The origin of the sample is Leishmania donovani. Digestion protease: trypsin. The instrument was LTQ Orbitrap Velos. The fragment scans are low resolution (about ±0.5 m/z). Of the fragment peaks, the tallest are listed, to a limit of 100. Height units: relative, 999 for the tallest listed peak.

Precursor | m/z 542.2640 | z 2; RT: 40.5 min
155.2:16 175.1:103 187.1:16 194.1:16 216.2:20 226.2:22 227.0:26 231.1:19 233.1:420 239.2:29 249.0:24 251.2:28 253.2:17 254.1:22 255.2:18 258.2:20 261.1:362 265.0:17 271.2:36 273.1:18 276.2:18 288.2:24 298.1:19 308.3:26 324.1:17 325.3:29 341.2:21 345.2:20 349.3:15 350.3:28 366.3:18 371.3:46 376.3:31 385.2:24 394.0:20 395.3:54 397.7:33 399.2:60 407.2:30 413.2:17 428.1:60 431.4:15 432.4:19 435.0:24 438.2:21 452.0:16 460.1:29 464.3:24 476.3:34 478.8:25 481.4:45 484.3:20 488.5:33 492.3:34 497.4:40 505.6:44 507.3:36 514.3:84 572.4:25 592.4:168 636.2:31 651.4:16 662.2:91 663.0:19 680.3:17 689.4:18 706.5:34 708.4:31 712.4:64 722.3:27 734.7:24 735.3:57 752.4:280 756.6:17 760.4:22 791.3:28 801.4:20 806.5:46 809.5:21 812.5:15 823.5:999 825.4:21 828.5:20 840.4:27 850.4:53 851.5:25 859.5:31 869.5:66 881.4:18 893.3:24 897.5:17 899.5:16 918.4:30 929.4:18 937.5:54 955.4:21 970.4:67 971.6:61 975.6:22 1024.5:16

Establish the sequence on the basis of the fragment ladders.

The precursor has m/z 542.2640 and charge 2+, which gives a neutral mass of 1082.513 Da.

Start at 19.018 (water plus a proton) and follow the y series from the C-terminus:
y 376.3: +357.3 = residues not identified by this step
y 592.4: +216.1 = a gap that could be D + T, or E + S
y 752.4: +160.0 = C(+57.02)
y 823.5: +71.1 = A
y 970.4: +146.9 = F
MH+ - last y ion: 113.1 = L/I

The b series is read from the N-terminus and starts from a proton (1.007):
b2 261.1: +260.1 = a gap that could be E + M, or F + L/I, or L/I + M(+15.99), or P + Y
b4 492.3: +231.2 = a gap that could be A + C(+57.02)
b6 708.4: +216.1 = a gap that could be D + T, or E + S
b7 809.5: +101.1 = T
b8 937.5: +128.0 = K/Q
MH+ less water exceeds the last b ion by 128.0, corresponding to K/Q

The steps fix LFAC(cam)(216.1 Da)T(K/Q)(K/Q), where a mass stands for residues that they leave open. Read L as L or I.

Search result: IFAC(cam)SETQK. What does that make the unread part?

- SE: calculated 216.075, observed 216.1
Peptide mass: 1082.507 Da (calculated).

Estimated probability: 0.99
Peak assignments: a2 = 233.1, y2-NH3 = 258.2, b2 = 261.1, y3 = 376.3, a4 = 464.3, b4 = 492.3, y5 = 592.4, b6 = 708.4, y6-NH3 = 735.3, y6 = 752.4, b7-H2O = 791.3, y7-NH3 = 806.5, b7 = 809.5, y7 = 823.5, b8 = 937.5, y8 = 970.4